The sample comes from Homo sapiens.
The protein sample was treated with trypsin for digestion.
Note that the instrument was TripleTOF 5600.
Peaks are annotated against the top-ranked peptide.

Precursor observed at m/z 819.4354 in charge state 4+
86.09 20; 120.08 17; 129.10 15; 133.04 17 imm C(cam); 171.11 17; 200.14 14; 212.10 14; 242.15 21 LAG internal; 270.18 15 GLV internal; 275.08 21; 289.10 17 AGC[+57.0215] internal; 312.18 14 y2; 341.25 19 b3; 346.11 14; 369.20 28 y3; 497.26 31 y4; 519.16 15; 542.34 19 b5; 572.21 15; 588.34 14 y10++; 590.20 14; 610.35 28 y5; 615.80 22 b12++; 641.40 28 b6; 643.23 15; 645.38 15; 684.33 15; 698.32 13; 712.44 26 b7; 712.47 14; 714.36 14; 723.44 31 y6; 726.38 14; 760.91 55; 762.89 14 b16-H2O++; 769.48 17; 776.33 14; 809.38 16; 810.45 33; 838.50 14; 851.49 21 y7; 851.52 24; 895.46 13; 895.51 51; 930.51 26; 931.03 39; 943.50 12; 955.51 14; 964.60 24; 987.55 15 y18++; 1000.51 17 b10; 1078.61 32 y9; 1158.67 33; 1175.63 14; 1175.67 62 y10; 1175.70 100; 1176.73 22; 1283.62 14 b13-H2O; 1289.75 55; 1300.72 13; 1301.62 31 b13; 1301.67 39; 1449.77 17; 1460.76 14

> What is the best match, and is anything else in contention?
- KLVNSVAGC[+57.0215]ADDALAGLVAC[+57.0215]NPNLQLLQGHR [99%]